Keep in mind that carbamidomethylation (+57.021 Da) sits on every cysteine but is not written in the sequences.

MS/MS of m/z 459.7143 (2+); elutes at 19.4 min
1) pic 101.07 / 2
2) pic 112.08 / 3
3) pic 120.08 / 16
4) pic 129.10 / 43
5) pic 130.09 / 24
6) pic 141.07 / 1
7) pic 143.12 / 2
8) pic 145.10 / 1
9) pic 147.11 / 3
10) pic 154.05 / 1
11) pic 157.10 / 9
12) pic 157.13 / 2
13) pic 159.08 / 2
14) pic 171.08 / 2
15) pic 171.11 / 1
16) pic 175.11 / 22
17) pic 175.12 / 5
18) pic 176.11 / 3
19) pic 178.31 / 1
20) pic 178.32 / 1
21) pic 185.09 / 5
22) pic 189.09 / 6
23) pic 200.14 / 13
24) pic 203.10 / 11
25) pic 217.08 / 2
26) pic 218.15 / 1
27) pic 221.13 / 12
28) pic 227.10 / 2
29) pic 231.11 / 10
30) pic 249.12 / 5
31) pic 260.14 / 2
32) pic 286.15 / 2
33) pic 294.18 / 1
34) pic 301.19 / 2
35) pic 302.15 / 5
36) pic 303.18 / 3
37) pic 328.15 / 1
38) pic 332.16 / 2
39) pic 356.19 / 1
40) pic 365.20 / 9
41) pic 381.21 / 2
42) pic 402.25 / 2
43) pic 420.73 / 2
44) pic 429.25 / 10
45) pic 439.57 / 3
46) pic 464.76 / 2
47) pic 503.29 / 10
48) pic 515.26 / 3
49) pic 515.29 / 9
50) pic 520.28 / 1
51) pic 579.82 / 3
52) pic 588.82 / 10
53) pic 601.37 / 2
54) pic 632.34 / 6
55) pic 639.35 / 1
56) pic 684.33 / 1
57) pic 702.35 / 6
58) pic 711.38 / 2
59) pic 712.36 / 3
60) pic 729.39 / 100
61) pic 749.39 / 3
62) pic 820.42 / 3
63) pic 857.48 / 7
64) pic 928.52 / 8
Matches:
1) SEGTYSFK (prob. 90%)
Modified residues: none; Chemical formula: C41H59N9O15; Precursor mass error: +1.1 ppm; Backbone bonds with an ion: 4 of 7; Precursor neutral mass: 917.414 Da; Residues whose order the peaks leave open: S1-E2, G3-Y5
Peak assignments:
129.10: y1-H2O
130.09: y1-NH3
120.08: imm. F
189.09: a2
702.35: y6
147.11: y1
217.08: b2
381.21: y3
294.18: y2
684.33: y6-H2O
Further peaks fit a co-eluting peptide: TTFTAKPETVQR, charge 3, m/z 460.25; its peaks: y1 175.12, b2 203.10, y2 303.18, y3 402.25, y4 503.29, y5 632.34, y6 729.39, y7 857.48, y8 928.52

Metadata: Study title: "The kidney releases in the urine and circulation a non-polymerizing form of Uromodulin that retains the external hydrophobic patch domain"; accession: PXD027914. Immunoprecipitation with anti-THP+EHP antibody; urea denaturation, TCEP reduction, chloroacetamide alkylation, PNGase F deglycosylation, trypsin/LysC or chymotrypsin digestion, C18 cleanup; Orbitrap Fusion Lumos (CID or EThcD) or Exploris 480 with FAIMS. Digestion of the proteins employed trypsin. Fragmentation by HCD.